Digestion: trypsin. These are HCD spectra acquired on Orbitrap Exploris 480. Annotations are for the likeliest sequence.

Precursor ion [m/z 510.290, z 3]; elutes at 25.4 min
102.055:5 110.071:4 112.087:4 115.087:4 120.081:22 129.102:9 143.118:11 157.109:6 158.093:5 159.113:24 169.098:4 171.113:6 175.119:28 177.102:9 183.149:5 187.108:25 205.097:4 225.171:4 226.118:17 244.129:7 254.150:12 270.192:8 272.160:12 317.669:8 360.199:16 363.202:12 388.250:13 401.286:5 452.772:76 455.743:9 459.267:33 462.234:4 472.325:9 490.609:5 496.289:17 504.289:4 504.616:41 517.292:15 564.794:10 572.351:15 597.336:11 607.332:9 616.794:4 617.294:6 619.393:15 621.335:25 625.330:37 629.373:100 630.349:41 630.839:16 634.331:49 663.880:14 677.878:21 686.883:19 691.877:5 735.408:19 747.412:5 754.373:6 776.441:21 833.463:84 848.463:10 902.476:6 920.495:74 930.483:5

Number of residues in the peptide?
Residue count: 12.

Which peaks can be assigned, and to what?
175.119  y1 +R
401.286  y3 +LL
472.325  y4 +A
619.393  y5 +F
388.250  y6++ +R
452.772  y7++ +E
517.292  y8++ +E
686.883  y11++ +IPE
270.192  b2 +RI
496.289  b4 +PE
625.330  b5 +E
754.373  b6 +E
455.743  b7++ +R
564.794  b9++ +FA
621.335  b10++ +L
677.878  b11++ +L
157.109  y1-H2O
158.093  y1-NH3
597.336  a5
504.289  precursor-H2O+++
504.616  precursor-NH3+++
102.055  imm. E
112.087  imm. R-NH3
120.081  imm. F

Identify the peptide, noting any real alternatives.
#1 RIPEEERFALLR (secure)

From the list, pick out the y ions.
y1, y3, y4, y5, y6, y7, y8 and y11.

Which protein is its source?
3-dehydroquinate dehydratase (Amuc_1495, B2UL44), residues 79 to 90.

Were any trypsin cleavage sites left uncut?
The count is 2, after R1 and R7.